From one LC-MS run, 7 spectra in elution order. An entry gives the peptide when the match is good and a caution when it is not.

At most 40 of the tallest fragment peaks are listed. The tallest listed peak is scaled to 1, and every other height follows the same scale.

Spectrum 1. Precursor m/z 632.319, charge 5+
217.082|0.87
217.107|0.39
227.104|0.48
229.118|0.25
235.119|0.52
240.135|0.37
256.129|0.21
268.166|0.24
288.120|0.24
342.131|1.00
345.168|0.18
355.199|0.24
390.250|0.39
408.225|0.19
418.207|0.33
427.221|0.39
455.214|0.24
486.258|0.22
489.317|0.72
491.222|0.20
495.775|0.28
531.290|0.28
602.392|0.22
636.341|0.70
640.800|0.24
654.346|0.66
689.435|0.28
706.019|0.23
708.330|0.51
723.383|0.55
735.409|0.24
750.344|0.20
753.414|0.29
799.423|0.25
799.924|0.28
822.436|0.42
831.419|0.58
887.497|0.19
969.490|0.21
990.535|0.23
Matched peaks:
390.250,y3+ +SKR
489.317,y4+ +V
602.392,y5+ +I
689.435,y6+ +S
831.419,y14++
706.019,y18+++
486.258,b4+
654.346,b6+ +PA
753.414,b7+ +V
969.490,b9+ +SE
887.497,y8-CH4SO+
799.423,y14-CH4SO++
240.135,b2-H2O+
235.119,b4-NH3++
636.341,b6-H2O+
735.409,b7-H2O+
822.436,b8-H2O+
217.082,internal-SE
227.104,internal-EP
229.118,internal-VE
268.166,internal-PAV
288.120,internal-SEA
342.131,internal-PED
355.199,internal-PAVS
455.214,internal-PEDI
799.924,y14-CH4SO++ 13C
Peptide candidates:
1. EKVEPAVSEAPEDIPHYELADM[Oxidation]SIVSKR selected as M+2 (confidence 90%)
Modifications: oxidation on M22 | Theoretical neutral mass: 3154.5492 Da

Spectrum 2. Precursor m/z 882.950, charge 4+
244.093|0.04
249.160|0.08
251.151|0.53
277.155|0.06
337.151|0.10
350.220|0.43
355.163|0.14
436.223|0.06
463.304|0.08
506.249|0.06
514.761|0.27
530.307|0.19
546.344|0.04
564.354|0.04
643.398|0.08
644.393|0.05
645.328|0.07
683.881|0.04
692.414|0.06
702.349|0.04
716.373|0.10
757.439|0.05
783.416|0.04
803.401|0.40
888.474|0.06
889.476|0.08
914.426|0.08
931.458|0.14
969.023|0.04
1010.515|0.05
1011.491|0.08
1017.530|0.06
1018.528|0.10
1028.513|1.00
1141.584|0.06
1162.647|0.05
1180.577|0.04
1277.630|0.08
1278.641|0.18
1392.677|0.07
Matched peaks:
530.307,y4+
645.328,y5+ +D
716.373,y6+ +A
803.401,y7+ +S
931.458,y8+ +Q
1028.513,y9+ +P
514.761,y9++
1141.584,y10+ +L
251.151,b2+ +LH
350.220,b3+ +V
463.304,b4+ +L
564.354,b5+ +T
692.414,b6+ +Q
1162.647,b11+
914.426,y8-NH3+
1010.515,y9-H2O+
1011.491,y9-NH3+
506.249,y9-NH3++
546.344,b5-H2O+
244.093,internal-DQ
Peptide candidates:
1. LHVLTQGKDGIFM[Oxidation]SWKDQQSALPQSADNQLR selected as M+1 (confidence 80%)
2. none of these (confidence 20%)

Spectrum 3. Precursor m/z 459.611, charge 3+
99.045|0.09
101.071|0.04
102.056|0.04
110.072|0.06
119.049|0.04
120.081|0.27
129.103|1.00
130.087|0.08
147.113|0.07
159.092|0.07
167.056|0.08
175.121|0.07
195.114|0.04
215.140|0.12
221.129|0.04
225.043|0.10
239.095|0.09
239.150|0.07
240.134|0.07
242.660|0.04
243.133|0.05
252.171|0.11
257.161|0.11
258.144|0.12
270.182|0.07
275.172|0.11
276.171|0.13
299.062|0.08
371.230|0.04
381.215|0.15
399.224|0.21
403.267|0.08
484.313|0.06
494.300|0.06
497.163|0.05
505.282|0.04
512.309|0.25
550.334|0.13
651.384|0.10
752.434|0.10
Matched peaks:
147.113,y1+ +K
275.172,y2+ +Q
403.267,y3+ +K
550.334,y4+ +F
651.384,y5+ +T
752.434,y6+ +T
270.182,b2+ +[Formyl]-LK
399.224,b3+ +E
512.309,b4+ +I
129.103,y1-H2O+
130.087,y1-NH3+
257.161,y2-H2O+
258.144,y2-NH3+
252.171,b2-H2O+
381.215,b3-H2O+
494.300,b4-H2O+
371.230,a3+
484.313,a4+
215.140,internal-IT
243.133,internal-EI
276.171,internal-FK
101.071,imm. Q
102.056,imm. E
120.081,imm. F
Peptide candidates:
1. [Formyl]-LKEIITTFKQK (confidence 90%)
Modifications: formylation on the N-terminus | Theoretical neutral mass: 1375.8075 Da

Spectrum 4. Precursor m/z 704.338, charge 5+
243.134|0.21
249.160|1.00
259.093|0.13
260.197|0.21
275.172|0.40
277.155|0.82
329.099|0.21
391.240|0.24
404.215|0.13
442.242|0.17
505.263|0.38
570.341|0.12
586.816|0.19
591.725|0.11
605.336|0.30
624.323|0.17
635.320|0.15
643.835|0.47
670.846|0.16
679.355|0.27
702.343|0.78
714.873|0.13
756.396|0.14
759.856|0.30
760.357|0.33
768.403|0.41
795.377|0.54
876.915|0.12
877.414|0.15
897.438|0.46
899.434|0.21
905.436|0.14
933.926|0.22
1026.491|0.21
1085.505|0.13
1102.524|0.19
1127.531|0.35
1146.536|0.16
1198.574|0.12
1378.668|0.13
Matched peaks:
275.172,y3+ +AGK
404.215,y4+ +E
505.263,y5+ +T
1146.536,y11+
702.343,y13++ +TR
759.856,y14++ +D
795.377,y15++ +A
876.915,y16++ +Y
933.926,y18++ +GG
277.155,b2+ +YL
624.323,b11++
1378.668,b12+ +M
249.160,a2+
243.134,internal-IE
259.093,internal-EE
442.242,internal-GIDR
760.357,y14++ 13C
877.414,y16++ 13C
Peptide candidates:
1. YLIEEGGIDRTMISAGGYADTRPVESNDTEAGK selected as M+2 (confidence 90%)
Modifications: none | Theoretical neutral mass: 3514.6522 Da

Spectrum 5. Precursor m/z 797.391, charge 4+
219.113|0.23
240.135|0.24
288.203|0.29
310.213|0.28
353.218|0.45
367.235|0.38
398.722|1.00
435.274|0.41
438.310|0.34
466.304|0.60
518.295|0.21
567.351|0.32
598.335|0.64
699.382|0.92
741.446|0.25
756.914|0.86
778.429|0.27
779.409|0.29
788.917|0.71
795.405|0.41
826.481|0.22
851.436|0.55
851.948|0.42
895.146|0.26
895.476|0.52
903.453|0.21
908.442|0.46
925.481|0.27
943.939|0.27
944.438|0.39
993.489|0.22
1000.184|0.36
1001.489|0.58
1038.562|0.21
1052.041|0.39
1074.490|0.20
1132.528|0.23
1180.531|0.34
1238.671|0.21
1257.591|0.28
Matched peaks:
288.203,y2+ +LR
435.274,y3+ +F
598.335,y4+ +Y
699.382,y5+ +T
398.722,y6++ +P
925.481,y7+ +E
1257.591,y11+
943.939,y17++
1074.490,y19++ +FN
1180.531,y21++ +PD
826.481,b8+
1038.562,b10+ +PD
778.429,y6-H2O+
779.409,y6-NH3+
908.442,y7-NH3+
310.213,internal-PVI
367.235,internal-PVIG
438.310,internal-KPVI
466.304,internal-PVIGV
567.351,internal-PVIGVT
944.438,y17++ 13C
Peptide candidates:
1. MKPVIGVTPDFNAGERTDMGGSEPTYFLR selected as M+1 (confidence 90%)
Modifications: none | Theoretical neutral mass: 3184.5322 Da

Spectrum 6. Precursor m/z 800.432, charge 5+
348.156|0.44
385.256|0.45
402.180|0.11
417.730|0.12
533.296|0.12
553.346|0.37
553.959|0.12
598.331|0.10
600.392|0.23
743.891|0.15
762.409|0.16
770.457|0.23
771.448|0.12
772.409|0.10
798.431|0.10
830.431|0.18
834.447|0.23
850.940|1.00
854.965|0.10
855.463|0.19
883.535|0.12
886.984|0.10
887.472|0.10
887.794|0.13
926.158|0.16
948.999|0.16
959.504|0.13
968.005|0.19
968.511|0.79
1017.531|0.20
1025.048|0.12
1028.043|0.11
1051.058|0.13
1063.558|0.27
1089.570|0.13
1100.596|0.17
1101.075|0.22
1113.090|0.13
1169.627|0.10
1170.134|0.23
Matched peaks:
385.256,y3+ +PIR
600.392,y5+ +SK
834.447,y7+ +SM[Oxidation]
417.730,y7++
830.431,y14++
553.959,y14+++
886.984,y15++ +L
1051.058,y19++
1100.596,y20++ +V
598.331,b11++
743.891,b13++ +YQ
850.940,b15++ +VD
948.999,b17++ +PV
1028.043,b19++ +TG
1063.558,b20++ +A
1113.090,b21++ +V
1169.627,b22++ +L
887.794,b25+++ +HAD
1017.531,b28+++ +LFE
770.457,y7-CH4SO+
883.535,y8-CH4SO+
798.431,y14-CH4SO++
1170.134,b22++ 13C
Peptide candidates:
1. SAPNRTALLRDYQVDPVTGAVLHADLFEISM[Oxidation]SKPIR selected as M+1 (confidence 90%)
Modifications: oxidation on M31 | Theoretical neutral mass: 3996.0891 Da

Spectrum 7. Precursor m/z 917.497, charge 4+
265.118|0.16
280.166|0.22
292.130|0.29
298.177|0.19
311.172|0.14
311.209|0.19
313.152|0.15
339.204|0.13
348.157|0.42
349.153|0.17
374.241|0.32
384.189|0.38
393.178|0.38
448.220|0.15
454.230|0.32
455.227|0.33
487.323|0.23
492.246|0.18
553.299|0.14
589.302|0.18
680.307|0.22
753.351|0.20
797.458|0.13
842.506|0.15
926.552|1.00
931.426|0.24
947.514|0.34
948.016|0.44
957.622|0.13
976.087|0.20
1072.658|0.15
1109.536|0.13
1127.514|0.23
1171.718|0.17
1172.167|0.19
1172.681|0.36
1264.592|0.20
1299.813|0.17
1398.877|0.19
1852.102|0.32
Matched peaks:
374.241,y3+ +NIK
487.323,y4+ +I
957.622,y8+
1171.718,y10+ +VD
1299.813,y11+ +K
1398.877,y12+ +V
842.506,y15++ +GID
1852.102,y17+ +PA
926.552,y17++
976.087,y18++ +V
1172.167,y21++ +TYQ
680.307,b6+
1127.514,b10+
292.130,a3+
280.166,internal-PVT-H2O
298.177,internal-PVT
311.172,internal-NPV
339.204,internal-PAGI
349.153,internal-SFN
393.178,internal-TYQ
448.220,internal-SFNV
454.230,internal-PAGID
492.246,internal-VTYQ
553.299,internal-PAGIDV
589.302,internal-PVTYQ
Peptide candidates:
1. TMSFNVGYINPVTYQVPAGIDVKVDKQTIINIK selected as M+1 (confidence 75%)
2. TMSFNVGYIN[Deamidated]PVTYQVPAGIDVKVDKQTIINIK (confidence 5%)
3. none of these (confidence 20%)

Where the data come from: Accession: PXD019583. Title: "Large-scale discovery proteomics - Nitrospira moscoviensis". The analysed material came from Nitrospira moscoviensis. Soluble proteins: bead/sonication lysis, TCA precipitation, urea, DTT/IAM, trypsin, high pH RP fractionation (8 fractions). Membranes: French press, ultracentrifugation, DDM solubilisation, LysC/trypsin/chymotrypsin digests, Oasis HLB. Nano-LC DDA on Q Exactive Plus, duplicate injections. Sample conditions: strain: M-1; genome: NZ_CP011801.1; material: cells; medium: NOB mineral salts medium with nitrite; setting: membrane bioreactor, steady state; extract: membrane protein fraction (DDM solubilised). Cleavage enzyme: trypsin.